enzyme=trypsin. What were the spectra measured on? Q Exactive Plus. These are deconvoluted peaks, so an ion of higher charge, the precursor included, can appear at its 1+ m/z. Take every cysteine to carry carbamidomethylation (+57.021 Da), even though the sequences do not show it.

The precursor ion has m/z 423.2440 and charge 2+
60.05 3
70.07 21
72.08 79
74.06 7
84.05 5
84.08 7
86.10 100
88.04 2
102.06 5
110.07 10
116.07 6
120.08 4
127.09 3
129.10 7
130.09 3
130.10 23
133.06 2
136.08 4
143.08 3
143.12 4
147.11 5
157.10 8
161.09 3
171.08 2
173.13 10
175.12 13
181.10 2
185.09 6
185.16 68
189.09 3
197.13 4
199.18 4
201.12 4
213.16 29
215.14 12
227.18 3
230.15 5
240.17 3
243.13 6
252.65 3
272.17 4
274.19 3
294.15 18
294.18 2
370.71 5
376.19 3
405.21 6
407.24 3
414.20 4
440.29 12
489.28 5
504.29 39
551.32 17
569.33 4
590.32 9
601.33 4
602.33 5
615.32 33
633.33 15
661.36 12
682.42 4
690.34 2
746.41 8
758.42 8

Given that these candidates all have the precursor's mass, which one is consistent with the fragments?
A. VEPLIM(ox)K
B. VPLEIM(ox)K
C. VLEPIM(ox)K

C - VLEPIM(ox)K. Ion matches (b and y): 4 for A, 5 for B and 8 for C.

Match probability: 99%
Explained peaks: 70.07 = imm P; 72.08 = imm V; 84.05 = imm E-18; 84.08 = imm K-17; 86.10 = imm L/I; 102.06 = imm E; 129.10 = y_1-18; 130.09 = y_1-17; 147.11 = y_1; 185.16 = a_2; 213.16 = b_2; 215.14 = int(LE-28); 230.15 = y_2-64; 243.13 = int(LE); 252.65 = y_4^2; 294.15 = y_2; 407.24 = y_3; 440.29 = y_4-64; 504.29 = y_4; 569.33 = y_5-64; 615.32 = y_5-18; 633.33 = y_5; 682.42 = y_6-64; 746.41 = y_6